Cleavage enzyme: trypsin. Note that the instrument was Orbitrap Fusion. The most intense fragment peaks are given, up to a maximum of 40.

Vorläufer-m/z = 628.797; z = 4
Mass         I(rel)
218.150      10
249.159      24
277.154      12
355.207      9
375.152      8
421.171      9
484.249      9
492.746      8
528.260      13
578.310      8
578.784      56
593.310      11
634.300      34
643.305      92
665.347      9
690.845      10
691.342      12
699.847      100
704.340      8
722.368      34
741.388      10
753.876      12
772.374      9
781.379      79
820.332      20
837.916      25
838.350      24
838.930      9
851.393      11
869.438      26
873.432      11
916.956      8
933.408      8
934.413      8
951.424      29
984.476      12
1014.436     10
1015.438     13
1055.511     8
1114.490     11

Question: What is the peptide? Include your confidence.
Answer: AGYEQMSALYLETADQEKEHAK
How sure: probable, 85%
Runners-up: AGYEQMASLYLETADQEKEHAK, unlikely, 10%

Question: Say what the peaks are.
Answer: 218.150 [y2], 249.159 [internal LY-CO], 277.154 [internal LY], 355.207 [y3], 421.171 [b4], 484.249 [y4], 492.746 [y8++], 528.260 [y9++], 578.784 [y10++], 634.300 [y11-H2O++], 643.305 [y11++], 690.845 [y12-H2O++], 691.342 [y12-H2O++ iso1], 699.847 [y12++], 741.388 [y6], 772.374 [y13-H2O++], 781.379 [y13++], 820.332 [b8-H2O], 837.916 [y14++], 869.438 [y7], 873.432 [y15++], 916.956 [y16++], 933.408 [b9-H2O], 934.413 [b9-H2O iso1], 951.424 [b9], 984.476 [y8], 1055.511 [y9], 1114.490 [b10]

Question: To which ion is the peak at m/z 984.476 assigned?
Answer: mz=984.476; ion=y8; description=the last 8 residues (DQEKEHAK), charge 1+

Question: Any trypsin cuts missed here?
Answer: missed=1; after K18.